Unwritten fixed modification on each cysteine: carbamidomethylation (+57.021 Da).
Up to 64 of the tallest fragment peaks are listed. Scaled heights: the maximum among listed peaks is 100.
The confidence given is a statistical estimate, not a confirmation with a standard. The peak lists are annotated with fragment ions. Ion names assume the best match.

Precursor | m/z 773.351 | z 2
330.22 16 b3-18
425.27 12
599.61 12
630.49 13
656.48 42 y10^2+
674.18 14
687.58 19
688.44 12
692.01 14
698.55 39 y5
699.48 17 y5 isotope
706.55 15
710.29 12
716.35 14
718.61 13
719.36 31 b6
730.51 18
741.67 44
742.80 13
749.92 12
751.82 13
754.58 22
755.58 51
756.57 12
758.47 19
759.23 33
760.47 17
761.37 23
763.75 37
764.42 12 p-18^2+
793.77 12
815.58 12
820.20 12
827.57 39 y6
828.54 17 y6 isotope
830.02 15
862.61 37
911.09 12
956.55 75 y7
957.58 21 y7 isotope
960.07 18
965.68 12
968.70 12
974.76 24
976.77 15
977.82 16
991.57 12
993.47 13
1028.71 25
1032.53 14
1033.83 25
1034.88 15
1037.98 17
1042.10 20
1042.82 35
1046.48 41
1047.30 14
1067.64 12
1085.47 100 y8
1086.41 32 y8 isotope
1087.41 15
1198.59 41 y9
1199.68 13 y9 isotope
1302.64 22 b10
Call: FSILEEECM[Oxidation]FPK
Certainty: high
Mods: oxidation on M9
Precursor neutral mass: 1544.687 Da
Stretches of unproven order: F1-S2, C8-F10, P11-K12

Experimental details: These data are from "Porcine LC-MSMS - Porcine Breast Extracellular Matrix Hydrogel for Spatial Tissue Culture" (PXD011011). Taxonomy: Sus scrofa domesticus. The proteins were cleaved with trypsin. The mass spectrometer used for acquisition was LTQ Orbitrap Elite. Fragment masses are of low resolution, good to about 0.5 m/z.